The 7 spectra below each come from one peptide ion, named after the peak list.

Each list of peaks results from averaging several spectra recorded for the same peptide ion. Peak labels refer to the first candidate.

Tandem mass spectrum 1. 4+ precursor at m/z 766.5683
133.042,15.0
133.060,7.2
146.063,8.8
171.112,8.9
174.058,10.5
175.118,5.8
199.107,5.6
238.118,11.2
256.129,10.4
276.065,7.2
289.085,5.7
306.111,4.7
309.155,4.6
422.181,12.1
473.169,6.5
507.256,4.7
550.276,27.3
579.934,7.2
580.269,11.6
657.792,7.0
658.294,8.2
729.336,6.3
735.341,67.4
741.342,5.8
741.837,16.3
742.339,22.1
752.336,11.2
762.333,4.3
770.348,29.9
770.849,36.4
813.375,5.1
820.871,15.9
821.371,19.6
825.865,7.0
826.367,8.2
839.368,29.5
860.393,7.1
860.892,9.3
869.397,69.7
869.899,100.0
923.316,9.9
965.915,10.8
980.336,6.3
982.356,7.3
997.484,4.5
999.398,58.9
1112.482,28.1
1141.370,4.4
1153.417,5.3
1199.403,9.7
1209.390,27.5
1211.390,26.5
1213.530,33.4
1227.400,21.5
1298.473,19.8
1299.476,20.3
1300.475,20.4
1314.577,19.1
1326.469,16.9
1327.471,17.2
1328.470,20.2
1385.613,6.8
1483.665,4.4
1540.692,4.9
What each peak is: 175.12 = y1, 422.18 = y3, 550.28 = y4, 752.34 = y6, 839.37 = y7, 999.40 = y8, 1112.48 = y9, 1213.53 = y10, 1314.58 = y11, 657.79 = y11 2+, 1385.61 = y12, 741.84 = y13 2+, 770.35 = y14 2+, 820.87 = y15 2+, 869.40 = y16 2+, 579.93 = y16 3+, 174.06 = b1, 289.09 = b2, 923.32 = b7, 980.34 = b8, 1227.40 = b10, 1326.47 = b11, 860.39 = y16-H2O 2+, 860.89 = y16-NH3 2+, 1209.39 = b10-H2O, 146.06 = a1, 1199.40 = a10, 1298.47 = a11, 171.11 = PT-CO internal, 199.11 = PT internal, 238.12 = PTG-H2O internal, 256.13 = PTG internal, 276.07 = DC(cam) internal, 133.04 = immonium C(cam), 580.27 = y16 3+ isotope, 658.29 = y11 2+ isotope, 742.34 = y13 2+ isotope, 770.85 = y14 2+ isotope, 821.37 = y15 2+ isotope, 869.90 = y16 2+ isotope, 1299.48 = a11 isotope, 1300.48 = a11 2nd isotope, 1327.47 = b11 isotope, 1328.47 = b11 2nd isotope
Top hit: (ac)-MDC(cam)C(cam)ASRGC(cam)SVPTGPATTIC(cam)SSDKSC(cam)R
Probability correct: 0.99
Chemical formula: C116H195N39O46S6
Calculated mass: 3062.2443 Da
Order taken from the database: C3-R7, C9-S10, S22-D23, S25-C26

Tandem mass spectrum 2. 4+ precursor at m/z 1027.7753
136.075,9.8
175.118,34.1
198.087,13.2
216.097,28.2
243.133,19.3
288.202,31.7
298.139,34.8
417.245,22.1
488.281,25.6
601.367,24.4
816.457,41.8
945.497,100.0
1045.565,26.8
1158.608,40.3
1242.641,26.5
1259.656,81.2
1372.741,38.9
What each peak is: 175.12 = y1, 288.20 = y2, 417.25 = y3, 488.28 = y4, 601.37 = y5, 816.46 = y7, 945.50 = y8, 1158.61 = y10, 1259.66 = y11, 1372.74 = y12, 298.14 = b3-H2O, 198.09 = NT-H2O internal, 216.10 = NT internal, 243.13 = LE internal, 136.08 = immonium Y
Top hit: DSLENTLTESEARYSSQLSQVQRLITNVESQLAEIR
Probability correct: 0.90
Chemical formula: C172H287N51O65
Calculated mass: 4107.0720 Da
Order taken from the database: D1-L24, N27-V28, S30-Q31

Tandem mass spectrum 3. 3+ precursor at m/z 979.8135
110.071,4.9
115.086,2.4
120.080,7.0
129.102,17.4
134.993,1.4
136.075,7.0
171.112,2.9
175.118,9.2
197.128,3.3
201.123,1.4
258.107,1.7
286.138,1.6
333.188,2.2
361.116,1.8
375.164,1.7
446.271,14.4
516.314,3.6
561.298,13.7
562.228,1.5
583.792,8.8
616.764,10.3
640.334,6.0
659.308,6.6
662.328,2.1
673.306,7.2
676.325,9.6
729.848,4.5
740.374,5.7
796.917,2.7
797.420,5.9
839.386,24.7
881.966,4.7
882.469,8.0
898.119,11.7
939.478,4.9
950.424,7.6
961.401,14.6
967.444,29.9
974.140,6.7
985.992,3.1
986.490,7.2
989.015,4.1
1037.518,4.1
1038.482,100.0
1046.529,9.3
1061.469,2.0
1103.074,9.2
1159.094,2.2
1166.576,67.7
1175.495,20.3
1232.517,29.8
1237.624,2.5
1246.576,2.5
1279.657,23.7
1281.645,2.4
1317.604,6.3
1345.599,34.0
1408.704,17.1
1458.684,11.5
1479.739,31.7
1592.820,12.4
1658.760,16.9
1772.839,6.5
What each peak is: 175.12 = y1, 333.19 = y3, 446.27 = y4, 561.30 = y5, 676.33 = y6, 839.39 = y7, 967.44 = y8, 1038.48 = y9, 1166.58 = y10, 583.79 = y10 2+, 1279.66 = y11, 640.33 = y11 2+, 1408.70 = y12, 1479.74 = y13, 740.37 = y13 2+, 1592.82 = y14, 796.92 = y14 2+, 881.97 = y16 2+, 939.48 = y17 2+, 989.02 = y18 2+, 1046.53 = y19 2+, 1103.07 = y20 2+, 361.12 = b3, 961.40 = b8, 1175.50 = b10, 1232.52 = b11, 616.76 = b11 2+, 1345.60 = b12, 673.31 = b12 2+, 1458.68 = b13, 729.85 = b13 2+, 1658.76 = b15, 985.99 = b18 2+, 1246.58 = b22 2+, 950.42 = y8-NH3, 1037.52 = y19-H2O 2+, 1317.60 = a12, 974.14 = prec-NH3 3+, 171.11 = GI internal, 286.14 = DGI internal, 136.08 = immonium Y, 882.47 = y16 2+ isotope, 986.49 = b18 2+ isotope
Top hit: MDNSRELDVDGIIAEIKAQYDDIASR
Probability correct: 0.99
Chemical formula: C123H201N35O46S
Calculated mass: 2936.4186 Da
Order taken from the database: M1-N3, S4-E6, A24-S25

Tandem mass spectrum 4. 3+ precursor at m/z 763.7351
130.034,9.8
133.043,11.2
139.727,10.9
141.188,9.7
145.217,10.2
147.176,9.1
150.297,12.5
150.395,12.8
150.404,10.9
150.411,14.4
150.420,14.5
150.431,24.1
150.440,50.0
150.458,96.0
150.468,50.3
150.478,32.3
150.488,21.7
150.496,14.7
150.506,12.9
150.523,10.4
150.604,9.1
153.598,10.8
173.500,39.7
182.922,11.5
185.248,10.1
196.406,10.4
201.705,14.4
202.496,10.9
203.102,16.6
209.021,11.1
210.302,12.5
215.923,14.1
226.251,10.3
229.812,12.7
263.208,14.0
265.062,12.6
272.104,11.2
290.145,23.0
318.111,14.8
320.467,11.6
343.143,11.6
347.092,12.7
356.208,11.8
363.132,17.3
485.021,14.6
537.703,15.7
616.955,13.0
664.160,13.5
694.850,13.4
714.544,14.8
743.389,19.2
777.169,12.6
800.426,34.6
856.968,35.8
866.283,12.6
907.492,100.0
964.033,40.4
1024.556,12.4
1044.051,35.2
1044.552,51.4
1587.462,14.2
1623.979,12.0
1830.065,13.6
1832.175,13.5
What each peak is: 290.15 = y2, 800.43 = y13 2+, 856.97 = y14 2+, 907.49 = y15 2+, 964.03 = y16 2+, 1044.05 = y17 2+, 203.10 = b2, 363.13 = b3, 133.04 = immonium C(cam), 1044.55 = y17 2+ isotope
Top hit: TTC(cam)ITLLVLWTLSREPDDR
Probability correct: 0.90
Chemical formula: C100H165N27O32S
Calculated mass: 2288.1835 Da
Order taken from the database: L7-D17, D18-R19

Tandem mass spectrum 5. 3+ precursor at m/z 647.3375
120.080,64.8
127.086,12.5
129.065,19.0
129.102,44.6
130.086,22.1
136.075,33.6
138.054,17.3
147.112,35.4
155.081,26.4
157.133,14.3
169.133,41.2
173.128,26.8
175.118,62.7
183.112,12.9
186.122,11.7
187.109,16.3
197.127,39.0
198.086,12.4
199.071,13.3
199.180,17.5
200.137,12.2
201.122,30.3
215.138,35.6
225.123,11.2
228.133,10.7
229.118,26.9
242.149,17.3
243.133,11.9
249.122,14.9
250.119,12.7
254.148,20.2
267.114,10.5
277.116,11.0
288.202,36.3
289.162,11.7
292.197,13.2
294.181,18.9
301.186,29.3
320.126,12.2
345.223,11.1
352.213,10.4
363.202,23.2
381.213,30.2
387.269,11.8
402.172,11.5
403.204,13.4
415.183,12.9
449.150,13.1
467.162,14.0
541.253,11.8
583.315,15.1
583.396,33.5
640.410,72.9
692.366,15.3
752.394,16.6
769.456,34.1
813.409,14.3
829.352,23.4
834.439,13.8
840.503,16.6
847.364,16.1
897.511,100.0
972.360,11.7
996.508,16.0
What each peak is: 175.12 = y1, 288.20 = y2, 387.27 = y3, 583.40 = y5, 292.20 = y5 2+, 640.41 = y6, 769.46 = y7, 840.50 = y8, 897.51 = y9, 320.13 = b3, 467.16 = b4, 847.36 = b8, 155.08 = b2-CH4SO, 449.15 = b4-H2O, 829.35 = b8-H2O, 228.13 = VGA internal, 254.15 = PVG internal, 294.18 = PPV internal, 381.21 = PPVS internal
Top hit: AM(ox)TM(ox)PPVSPVGAEGPVVLR
Probability correct: 0.99
Chemical formula: C84H142N22O26S2
Calculated mass: 1938.9907 Da
Order taken from the database: A1-T3, P5-S8, P9-V10, P15-V16

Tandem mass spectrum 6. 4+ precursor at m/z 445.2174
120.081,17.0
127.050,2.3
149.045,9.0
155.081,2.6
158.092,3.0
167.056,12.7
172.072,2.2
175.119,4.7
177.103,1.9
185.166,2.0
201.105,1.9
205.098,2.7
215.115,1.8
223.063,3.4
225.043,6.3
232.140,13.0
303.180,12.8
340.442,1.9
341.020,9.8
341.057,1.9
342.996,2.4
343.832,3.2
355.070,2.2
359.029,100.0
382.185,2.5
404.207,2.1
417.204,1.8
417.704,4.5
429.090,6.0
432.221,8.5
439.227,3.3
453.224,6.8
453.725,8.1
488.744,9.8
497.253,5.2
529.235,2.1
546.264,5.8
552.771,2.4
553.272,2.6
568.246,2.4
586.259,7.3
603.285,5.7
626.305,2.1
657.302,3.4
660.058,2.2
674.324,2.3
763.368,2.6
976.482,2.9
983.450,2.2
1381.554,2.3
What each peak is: 175.12 = y1, 232.14 = y2, 303.18 = y3, 432.22 = y4, 546.26 = y5, 603.29 = y6, 674.32 = y7, 205.10 = b2, 626.31 = b6, 763.37 = b7, 382.19 = b7 2+, 417.70 = b8 2+, 453.22 = b9 2+, 976.48 = b10, 488.74 = b10 2+, 552.77 = b11 2+, 158.09 = y1-NH3, 215.12 = y2-NH3, 529.24 = y5-NH3, 586.26 = y6-NH3, 657.30 = y7-NH3, 177.10 = a2, 417.20 = HHAA internal, 120.08 = immonium F, 553.27 = b11 2+ isotope
Top hit: FGQGVHHAAAQAGNEAGR
Probability correct: 0.99
Chemical formula: C74H112N28O24
Calculated mass: 1776.8404 Da
Order taken from the database: F1-G2, Q3-H6

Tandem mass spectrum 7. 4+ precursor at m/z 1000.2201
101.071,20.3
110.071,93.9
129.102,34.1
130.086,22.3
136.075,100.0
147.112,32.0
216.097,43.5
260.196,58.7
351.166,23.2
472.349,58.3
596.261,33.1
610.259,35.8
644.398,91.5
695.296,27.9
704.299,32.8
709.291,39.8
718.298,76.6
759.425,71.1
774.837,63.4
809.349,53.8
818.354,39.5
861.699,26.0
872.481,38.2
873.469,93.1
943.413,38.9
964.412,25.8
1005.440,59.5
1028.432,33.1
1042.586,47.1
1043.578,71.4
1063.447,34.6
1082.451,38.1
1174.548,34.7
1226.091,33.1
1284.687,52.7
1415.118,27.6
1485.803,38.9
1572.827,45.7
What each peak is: 147.11 = y1, 260.20 = y2, 472.35 = y4, 644.40 = y6, 872.48 = y8, 1042.59 = y10, 1284.69 = y12, 216.10 = b3, 695.30 = b7, 1082.45 = b10, 610.26 = b11 2+, 718.30 = b13 2+, 774.84 = b14 2+, 818.35 = b15 2+, 1028.43 = b18 2+, 943.41 = b25 3+, 129.10 = y1-H2O, 130.09 = y1-NH3, 709.29 = b13-H2O 2+, 809.35 = b15-H2O 2+, 1063.45 = b19-NH3 2+, 101.07 = a2, 110.07 = immonium H, 136.08 = immonium Y
Top hit: AGSYTSQHSYHSELSYQESFHSSINQGLNNGDLVLK
Probability correct: 0.90
Chemical formula: C173H257N49O61
Calculated mass: 3996.8515 Da
Order taken from the database: A1-S3, Y4-Q7, H8-Y10, S12-E13, Y16-E18, S19-I24, G27-L28, G31-D32, L33-V34

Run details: Material from Homo sapiens was analysed. Fragmentation type: HCD.